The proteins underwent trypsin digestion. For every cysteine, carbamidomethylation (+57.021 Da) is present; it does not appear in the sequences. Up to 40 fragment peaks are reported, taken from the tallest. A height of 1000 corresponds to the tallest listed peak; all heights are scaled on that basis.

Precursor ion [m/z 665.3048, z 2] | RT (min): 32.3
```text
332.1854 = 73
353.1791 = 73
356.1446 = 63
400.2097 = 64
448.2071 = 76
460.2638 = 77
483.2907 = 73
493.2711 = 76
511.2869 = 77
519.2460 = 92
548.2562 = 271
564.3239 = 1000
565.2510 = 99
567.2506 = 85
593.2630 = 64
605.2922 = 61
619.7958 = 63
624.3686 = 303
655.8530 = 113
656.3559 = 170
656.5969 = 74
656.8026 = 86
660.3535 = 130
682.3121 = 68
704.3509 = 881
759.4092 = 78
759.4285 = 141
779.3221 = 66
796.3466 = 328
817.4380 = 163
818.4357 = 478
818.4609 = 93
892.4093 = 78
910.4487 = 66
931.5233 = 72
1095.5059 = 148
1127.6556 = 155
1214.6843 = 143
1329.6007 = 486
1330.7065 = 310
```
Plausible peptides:
1. SFGELNYADASR, probable
Chemical formula: C57H84N16O21; Calculated mass: 1328.5997 Da; Mass error: -3.5 ppm; Intensity explained: 24%; Backbone bonds with an ion: 5 of 11; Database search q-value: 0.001; Neutral mass: 1328.595 Da; Cleavage: one end was not made by the enzyme; Stretches of unproven order: S1-F2, G3-L5, D9-R12
Marked peaks:
y4 448.2071
y5 519.2460
y6 682.3121
y7 796.3466
y10 1095.5059
y10^2 548.2562
y7-17 779.3221
y8-17 892.4093
prec-17^2 656.8026
prec 1329.6007